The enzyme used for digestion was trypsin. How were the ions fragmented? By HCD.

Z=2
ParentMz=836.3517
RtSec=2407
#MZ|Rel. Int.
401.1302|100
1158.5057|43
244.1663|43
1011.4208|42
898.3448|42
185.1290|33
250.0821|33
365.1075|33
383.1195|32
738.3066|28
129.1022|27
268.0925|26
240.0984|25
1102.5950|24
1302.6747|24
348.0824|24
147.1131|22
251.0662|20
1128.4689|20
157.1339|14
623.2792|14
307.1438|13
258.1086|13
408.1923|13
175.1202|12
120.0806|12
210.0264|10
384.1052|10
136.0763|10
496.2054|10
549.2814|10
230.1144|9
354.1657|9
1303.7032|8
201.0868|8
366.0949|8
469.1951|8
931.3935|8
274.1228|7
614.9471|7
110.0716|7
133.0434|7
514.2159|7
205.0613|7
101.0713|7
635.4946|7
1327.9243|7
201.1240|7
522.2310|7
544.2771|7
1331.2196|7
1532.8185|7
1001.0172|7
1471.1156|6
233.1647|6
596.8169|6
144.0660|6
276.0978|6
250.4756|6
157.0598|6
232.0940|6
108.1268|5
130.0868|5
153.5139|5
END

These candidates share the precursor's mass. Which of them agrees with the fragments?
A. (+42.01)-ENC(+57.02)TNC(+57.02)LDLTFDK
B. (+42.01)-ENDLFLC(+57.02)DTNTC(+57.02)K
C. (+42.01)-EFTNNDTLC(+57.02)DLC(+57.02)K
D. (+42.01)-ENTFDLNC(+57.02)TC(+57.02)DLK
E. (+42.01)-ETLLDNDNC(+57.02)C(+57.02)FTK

The answer is B. Matched ions (b and y): 1 for A, 11 for B, 2 for C, 1 for D and 1 for E.

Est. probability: 99%
What each peak is:
120.0806 → immonium F
129.1022 → y1-H2O
130.0868 → y1-NH3
133.0434 → immonium C(cam)
144.0660 → a1
147.1131 → y1
258.1086 → a2
268.0925 → b2-H2O
274.1228 → int LC(+57.02)
307.1438 → y2
383.1195 → b3-H2O
384.1052 → b3-NH3
401.1302 → b3
408.1923 → y3
496.2054 → b4-H2O
514.2159 → b4
522.2310 → y4
623.2792 → y5
738.3066 → y6
898.3448 → y7
1011.4208 → y8
1158.5057 → y9